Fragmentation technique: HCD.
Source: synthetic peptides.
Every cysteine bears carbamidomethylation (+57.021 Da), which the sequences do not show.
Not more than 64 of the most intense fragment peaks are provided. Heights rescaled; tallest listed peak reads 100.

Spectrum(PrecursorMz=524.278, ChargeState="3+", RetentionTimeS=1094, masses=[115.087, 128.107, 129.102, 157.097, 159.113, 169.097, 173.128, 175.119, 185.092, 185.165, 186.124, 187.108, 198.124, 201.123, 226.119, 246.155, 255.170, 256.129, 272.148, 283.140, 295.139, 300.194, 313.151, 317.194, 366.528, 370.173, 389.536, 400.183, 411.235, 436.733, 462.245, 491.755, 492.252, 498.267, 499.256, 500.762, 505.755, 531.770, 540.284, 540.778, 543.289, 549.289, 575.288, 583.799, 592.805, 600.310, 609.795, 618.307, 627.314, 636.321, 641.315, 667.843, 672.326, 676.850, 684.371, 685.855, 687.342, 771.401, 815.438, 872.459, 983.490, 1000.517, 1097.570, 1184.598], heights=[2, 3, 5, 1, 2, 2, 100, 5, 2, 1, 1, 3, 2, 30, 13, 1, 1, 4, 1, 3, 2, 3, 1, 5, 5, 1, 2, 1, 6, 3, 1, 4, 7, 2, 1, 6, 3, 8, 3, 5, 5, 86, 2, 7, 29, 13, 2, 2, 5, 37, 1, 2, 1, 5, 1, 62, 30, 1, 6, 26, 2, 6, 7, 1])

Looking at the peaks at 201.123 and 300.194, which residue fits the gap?
The residue mass of valine (V) is 99.068, which matches the gap of 99.071.

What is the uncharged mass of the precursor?
First m/z − 1.00728, then × 3: 1569.812 Da.

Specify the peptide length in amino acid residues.
Number of residues: 16.

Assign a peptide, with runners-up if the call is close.
SIVSSPQGKSGPEAAR (0.99)

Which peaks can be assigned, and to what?
internal SP-CO at 157.097 | internal VS-CO at 159.113 | internal VS-H2O at 169.097 | a(2) at 173.128 | y(1) at 175.119 | internal SP at 185.092 | internal GK at 186.124 | internal VS at 187.108 | internal PQ-CO at 198.124 | b(2) at 201.123 | internal PQ at 226.119 | y(2) at 246.155 | y(5)^2+ at 272.148 | internal PQG at 283.140 | internal SPQ-H2O at 295.139 | b(3) at 300.194 | internal SPQ at 313.151 | y(3) at 317.194 | internal SPQG at 370.173 | internal SSPQ at 400.183 | internal PQGK at 411.235 | y(9)^2+ at 436.733 | y(10)-H2O^2+ at 491.755 | y(10)-NH3^2+ at 492.252 | internal PQGKS at 498.267 | y(10)^2+ at 500.762 | y(11)-H2O^2+ at 540.284 | y(11)-NH3^2+ at 540.778 | y(5) at 543.289 | y(11)^2+ at 549.289 | y(12)-H2O^2+ at 583.799 | y(12)^2+ at 592.805 | y(6) at 600.310 | y(13)-H2O^2+ at 627.314 | y(13)^2+ at 636.321 | y(14)-H2O^2+ at 676.850 | y(14)^2+ at 685.855 | y(7) at 687.342 | y(8) at 815.438 | y(9) at 872.459 | y(10)-NH3 at 983.490 | y(10) at 1000.517 | y(11) at 1097.570 | y(12) at 1184.598